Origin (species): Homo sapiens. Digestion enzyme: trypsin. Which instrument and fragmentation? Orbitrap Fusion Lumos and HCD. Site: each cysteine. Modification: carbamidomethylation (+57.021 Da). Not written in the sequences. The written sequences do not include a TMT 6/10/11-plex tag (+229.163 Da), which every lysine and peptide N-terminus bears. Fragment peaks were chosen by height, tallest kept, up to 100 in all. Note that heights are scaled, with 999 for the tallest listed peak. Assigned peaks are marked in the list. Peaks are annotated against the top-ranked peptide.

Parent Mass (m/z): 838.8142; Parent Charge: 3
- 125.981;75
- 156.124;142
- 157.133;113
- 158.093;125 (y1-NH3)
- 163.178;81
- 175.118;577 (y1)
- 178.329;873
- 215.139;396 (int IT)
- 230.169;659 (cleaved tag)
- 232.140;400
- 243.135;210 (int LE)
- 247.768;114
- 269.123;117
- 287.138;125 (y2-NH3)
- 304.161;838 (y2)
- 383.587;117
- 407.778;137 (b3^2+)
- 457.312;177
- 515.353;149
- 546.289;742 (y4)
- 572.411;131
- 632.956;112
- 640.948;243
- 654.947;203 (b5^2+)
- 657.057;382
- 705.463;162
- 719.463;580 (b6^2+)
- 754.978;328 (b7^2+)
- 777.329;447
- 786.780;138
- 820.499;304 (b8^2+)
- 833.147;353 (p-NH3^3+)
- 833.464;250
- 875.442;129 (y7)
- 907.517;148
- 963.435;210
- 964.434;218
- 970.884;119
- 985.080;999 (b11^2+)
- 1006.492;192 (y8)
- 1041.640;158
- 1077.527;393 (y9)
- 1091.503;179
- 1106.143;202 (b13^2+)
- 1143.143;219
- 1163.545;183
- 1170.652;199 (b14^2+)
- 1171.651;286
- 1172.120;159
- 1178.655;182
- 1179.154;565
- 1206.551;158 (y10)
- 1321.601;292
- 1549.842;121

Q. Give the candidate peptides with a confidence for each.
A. LKNKHEAMITDLEER
ID confidence: high, 99%

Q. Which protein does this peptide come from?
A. Myosin-9 (MYH9, P35579), residues 1021 to 1035.

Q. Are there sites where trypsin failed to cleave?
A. 2 left uncut: after K2 and K4.

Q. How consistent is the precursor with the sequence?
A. Compared with the calculated m/z (838.8154), the error amounts to -1.5 ppm.